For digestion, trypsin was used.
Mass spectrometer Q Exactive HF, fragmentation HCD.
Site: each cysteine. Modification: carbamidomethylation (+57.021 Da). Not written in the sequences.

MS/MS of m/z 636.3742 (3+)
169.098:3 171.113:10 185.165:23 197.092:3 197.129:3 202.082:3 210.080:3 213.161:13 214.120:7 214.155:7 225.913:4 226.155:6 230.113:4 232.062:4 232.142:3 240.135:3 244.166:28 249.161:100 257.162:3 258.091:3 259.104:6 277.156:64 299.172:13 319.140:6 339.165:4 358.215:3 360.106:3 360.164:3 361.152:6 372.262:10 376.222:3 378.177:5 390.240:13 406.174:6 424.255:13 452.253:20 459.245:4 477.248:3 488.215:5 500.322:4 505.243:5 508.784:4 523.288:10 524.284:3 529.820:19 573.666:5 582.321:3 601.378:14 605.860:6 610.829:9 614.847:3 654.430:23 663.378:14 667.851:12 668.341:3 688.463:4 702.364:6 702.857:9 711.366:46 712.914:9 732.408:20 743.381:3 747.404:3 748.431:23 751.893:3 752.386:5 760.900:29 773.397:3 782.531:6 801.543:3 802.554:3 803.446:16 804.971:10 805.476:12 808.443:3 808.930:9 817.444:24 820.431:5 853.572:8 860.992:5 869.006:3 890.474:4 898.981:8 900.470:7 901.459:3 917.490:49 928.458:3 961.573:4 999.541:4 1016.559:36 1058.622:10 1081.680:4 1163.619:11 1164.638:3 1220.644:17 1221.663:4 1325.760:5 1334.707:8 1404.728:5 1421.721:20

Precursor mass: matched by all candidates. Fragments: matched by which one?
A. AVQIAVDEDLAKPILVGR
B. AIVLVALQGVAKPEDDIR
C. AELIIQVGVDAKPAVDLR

A fits best. Matched ions (b and y): 15 for A, 0 for B and 0 for C.

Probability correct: 0.99
Ion assignments: 171.11 = b2 | 232.14 = y2 | 299.17 = b3 | 605.86 = y11^2 | 654.43 = y6 | 663.38 = y12^2 | 712.91 = y13^2 | 732.41 = b14^2 | 748.43 = y14^2 | 782.53 = y7 | 804.97 = y15^2 | 805.48 = y15^2 13C | 853.57 = y8 | 869.01 = y16^2 | 1081.68 = y10 | 1325.76 = y12
Probably co-isolated: IYLVSNGFVNAMTQKPK/3 at m/z 637.35, with 244.17 = y2 | 277.16 = b2 | 372.26 = y3 | 390.24 = b3 | 500.32 = y4 | 747.40 = b7 | 803.45 = y7 | 917.49 = y8 | 1016.56 = y9 | 1220.64 = y11 | 1421.72 = y13